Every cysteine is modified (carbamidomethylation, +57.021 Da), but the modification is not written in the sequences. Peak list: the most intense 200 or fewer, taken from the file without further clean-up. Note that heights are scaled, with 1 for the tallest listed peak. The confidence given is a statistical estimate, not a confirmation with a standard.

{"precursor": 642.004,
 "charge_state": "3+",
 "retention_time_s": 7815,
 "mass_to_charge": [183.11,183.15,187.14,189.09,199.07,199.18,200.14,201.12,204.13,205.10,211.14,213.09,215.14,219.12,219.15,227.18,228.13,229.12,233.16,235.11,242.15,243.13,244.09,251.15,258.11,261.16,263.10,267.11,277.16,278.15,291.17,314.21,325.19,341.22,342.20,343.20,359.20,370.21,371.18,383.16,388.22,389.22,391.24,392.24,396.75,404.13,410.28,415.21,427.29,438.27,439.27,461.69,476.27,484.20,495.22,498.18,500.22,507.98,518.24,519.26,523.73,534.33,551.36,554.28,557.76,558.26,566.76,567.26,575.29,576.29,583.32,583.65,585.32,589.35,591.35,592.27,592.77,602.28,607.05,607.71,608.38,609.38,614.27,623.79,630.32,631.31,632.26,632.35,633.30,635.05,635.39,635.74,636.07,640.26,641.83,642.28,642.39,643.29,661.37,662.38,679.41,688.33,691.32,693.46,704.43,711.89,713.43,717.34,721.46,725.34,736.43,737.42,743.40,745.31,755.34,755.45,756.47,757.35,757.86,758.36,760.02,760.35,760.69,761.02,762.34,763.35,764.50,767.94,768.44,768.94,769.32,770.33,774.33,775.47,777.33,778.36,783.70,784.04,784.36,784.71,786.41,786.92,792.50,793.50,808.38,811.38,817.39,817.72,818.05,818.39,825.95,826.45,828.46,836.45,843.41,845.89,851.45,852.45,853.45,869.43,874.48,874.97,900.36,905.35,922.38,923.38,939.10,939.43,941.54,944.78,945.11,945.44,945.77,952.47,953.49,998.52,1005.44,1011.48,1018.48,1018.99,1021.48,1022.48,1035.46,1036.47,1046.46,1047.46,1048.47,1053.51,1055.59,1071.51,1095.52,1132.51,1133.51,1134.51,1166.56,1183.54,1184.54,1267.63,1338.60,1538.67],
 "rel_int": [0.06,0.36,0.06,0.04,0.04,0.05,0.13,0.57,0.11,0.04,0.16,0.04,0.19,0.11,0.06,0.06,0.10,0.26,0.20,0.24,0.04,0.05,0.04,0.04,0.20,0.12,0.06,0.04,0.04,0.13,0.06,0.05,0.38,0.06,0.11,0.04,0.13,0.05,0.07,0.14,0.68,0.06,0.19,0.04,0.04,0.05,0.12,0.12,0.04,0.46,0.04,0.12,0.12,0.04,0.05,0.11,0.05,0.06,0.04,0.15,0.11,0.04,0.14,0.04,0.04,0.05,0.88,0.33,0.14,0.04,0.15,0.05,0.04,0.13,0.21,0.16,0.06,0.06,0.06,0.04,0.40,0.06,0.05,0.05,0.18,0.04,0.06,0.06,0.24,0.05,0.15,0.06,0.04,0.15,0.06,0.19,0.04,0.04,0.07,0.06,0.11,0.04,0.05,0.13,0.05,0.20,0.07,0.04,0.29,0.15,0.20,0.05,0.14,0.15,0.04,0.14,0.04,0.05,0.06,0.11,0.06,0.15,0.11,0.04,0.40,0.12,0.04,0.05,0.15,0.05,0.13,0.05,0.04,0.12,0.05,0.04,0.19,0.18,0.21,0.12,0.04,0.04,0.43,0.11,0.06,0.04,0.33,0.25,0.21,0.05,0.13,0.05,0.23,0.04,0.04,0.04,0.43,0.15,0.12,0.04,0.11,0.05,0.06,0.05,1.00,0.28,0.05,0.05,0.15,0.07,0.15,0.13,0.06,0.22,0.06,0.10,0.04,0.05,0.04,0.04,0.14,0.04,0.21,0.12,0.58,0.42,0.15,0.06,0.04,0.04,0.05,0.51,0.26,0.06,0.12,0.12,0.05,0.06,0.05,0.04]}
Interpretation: PINIIGLAPLCENMPSGK 99%
Calculated monoisotopic mass: 1922.9958 Da
Matched intensity: 39%
Bonds covered: 15 of 17
Taxon: Homo sapiens
Fragment annotation: {"204.13": "y2", "291.17": "y3", "388.22": "y4", "519.26": "y5", "633.30": "y6", "762.34": "y7", "922.38": "y8", "461.69": "y8(2+)", "1035.46": "y9", "1132.51": "y10", "566.76": "y10(2+)", "602.28": "y11(2+)", "211.14": "b2", "325.19": "b3", "438.27": "b4", "551.36": "b5", "608.38": "b6", "721.46": "b7", "792.50": "b8", "370.21": "y4-18", "905.35": "y8-17", "557.76": "y10-18(2+)", "534.33": "b5-17", "591.35": "b6-17", "704.43": "b7-17", "775.47": "b8-17", "183.15": "a2", "410.28": "a4", "693.46": "a7", "764.50": "a8", "199.18": "int. II-28", "200.14": "int. IN-28", "227.18": "int. II", "228.13": "int. IN", "242.15": "int. GLA", "244.09": "int. EN", "341.22": "int. INI", "371.18": "int. PLC", "404.13": "int. CEN", "500.22": "int. PLCE", "389.22": "y4 isotope", "439.27": "b4 isotope", "567.26": "y10(2+) isotope", "609.38": "b6 isotope", "763.35": "y7 isotope", "793.50": "b8 isotope", "923.38": "y8 isotope", "1133.51": "y10 isotope", "1134.51": "y10 2nd isotope"}

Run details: The sample material stems from Homo sapiens. Conditions of this sample: run type: fraction series; material: cell lysate tryptic digest; method: 2D SCX-RP UHPLC-MS/MS, long gradients; fraction: SCX 50 mM salt step. Note that fragmentation was by HCD.